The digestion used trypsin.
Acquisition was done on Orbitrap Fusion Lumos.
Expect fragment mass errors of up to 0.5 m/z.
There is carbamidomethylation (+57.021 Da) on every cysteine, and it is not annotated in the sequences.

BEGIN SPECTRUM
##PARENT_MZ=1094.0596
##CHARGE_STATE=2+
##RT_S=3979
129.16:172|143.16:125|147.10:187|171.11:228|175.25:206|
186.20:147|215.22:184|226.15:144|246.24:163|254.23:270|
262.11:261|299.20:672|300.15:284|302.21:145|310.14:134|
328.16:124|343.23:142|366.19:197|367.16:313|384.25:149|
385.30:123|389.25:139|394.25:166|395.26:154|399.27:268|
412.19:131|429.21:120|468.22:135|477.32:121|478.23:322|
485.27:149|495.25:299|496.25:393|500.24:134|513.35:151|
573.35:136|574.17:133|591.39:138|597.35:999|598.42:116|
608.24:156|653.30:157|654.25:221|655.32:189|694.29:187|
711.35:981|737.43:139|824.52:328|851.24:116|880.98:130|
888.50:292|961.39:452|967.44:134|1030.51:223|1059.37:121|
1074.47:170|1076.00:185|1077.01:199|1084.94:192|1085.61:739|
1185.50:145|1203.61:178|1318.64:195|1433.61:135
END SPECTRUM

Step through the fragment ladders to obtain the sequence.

The neutral mass of the precursor (m/z 1094.0596, 2+) is 2186.105 Da.

We read the y series from the C-terminus, starting from water plus a proton (19.018):
y1 175.25: +156.23 = R
y2 262.11: +86.86 = S
y3 399.27: +137.16 = H
y4 500.24: +100.97 = T
y5 597.35: +97.11 = P
y6 711.35: +114.00 = N
y7 824.52: +113.17 = L/I
y8 961.39: +136.87 = H
y9 1074.47: +113.08 = L/I
y10 1203.61: +129.14 = E
y11 1318.64: +115.03 = D
y12 1433.61: +114.97 = D
What is left from the last y ion to MH+: 753.50 = residues left unassigned

In the b series, reading runs from the N-terminus and begins at a proton (1.007):
b2 186.20: +185.19 = a gap, perhaps A + N, or G + K/Q
b3 299.20: +113.00 = L/I
b4 412.19: +112.99 = L/I
b5 513.35: +101.16 = T

The complement of y 1433.61 lies 241.16 from b 513.35: a gap, perhaps K/Q + L/I

These singly charged ions give only part of the sequence: [185.19]LLT[241.16]DDELHLNPTHSR. I and L are not distinguished.

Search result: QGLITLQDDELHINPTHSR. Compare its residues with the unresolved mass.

QG accounts for the 185.19 gap (calc. 185.080).
LQ accounts for the 241.16 gap (calc. 241.143).
The peptide's calculated mass is 2186.108 Da.

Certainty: secure
Explained peaks: [(175.25, "y_1"), (186.20, "b_2"), (262.11, "y_2"), (299.20, "b_3"), (384.25, "a_4"), (394.25, "b_4-H2O"), (399.27, "y_3"), (412.19, "b_4"), (485.27, "a_5"), (495.25, "b_5-H2O"), (496.25, "b_5-NH3"), (500.24, "y_4"), (513.35, "b_5"), (597.35, "y_5"), (711.35, "y_6"), (737.43, "b_7-NH3"), (824.52, "y_7"), (888.50, "y_15++"), (961.39, "y_8"), (967.44, "b_9-NH3"), (1074.47, "y_9"), (1084.94, "precursor-H2O++"), (1203.61, "y_10"), (1318.64, "y_11"), (1433.61, "y_12")]